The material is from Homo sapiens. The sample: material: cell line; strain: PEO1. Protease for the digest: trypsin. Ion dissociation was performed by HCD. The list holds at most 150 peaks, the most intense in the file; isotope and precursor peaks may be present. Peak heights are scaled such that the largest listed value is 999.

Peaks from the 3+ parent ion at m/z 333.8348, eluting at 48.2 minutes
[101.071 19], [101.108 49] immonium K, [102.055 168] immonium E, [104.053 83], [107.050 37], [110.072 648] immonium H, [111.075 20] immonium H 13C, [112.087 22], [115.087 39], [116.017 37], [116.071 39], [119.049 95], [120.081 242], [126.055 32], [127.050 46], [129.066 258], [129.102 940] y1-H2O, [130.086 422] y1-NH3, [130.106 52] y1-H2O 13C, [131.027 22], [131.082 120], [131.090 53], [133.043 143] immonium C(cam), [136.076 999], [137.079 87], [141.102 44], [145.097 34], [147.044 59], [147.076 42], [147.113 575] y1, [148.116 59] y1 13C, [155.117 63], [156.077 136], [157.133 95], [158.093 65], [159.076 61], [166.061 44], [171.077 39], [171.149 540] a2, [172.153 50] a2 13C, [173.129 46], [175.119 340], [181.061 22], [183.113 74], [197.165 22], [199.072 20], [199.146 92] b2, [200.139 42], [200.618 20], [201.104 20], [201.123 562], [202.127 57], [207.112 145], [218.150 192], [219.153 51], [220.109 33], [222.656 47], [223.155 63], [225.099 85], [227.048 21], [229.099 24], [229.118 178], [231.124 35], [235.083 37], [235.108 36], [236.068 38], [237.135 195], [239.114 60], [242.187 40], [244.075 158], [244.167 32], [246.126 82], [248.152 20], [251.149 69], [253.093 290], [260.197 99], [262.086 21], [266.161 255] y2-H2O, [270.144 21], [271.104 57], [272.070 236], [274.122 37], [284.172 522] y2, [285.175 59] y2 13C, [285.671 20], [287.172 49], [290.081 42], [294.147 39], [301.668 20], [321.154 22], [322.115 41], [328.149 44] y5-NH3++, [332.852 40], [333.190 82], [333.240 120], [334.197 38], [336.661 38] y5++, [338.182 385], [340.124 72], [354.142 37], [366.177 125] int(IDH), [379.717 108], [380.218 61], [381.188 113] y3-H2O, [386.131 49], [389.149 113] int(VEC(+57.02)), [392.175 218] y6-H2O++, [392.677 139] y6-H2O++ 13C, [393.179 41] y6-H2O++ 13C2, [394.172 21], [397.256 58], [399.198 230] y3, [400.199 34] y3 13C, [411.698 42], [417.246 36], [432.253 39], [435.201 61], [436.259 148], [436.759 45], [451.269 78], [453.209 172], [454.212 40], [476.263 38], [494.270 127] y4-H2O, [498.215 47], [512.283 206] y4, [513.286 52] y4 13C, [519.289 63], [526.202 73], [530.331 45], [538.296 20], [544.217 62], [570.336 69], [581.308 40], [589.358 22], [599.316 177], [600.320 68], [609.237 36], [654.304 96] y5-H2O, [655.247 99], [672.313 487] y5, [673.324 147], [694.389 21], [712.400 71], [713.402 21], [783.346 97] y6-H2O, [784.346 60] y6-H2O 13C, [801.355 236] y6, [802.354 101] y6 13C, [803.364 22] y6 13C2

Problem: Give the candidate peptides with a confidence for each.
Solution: VVEC(+57.02)IDHK (99%)

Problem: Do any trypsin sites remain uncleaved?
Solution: None.

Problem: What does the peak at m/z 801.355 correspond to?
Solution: The m/z 801.355 peak is y6, meaning the last 6 residues (ECIDHK), charge 1+.

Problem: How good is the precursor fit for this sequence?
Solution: Compared with the calculated m/z (333.8358), the error amounts to -2.9 ppm.

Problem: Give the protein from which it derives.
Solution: Dual specificity protein kinase CLK1 (CLK1, P49759), residues 175 to 182.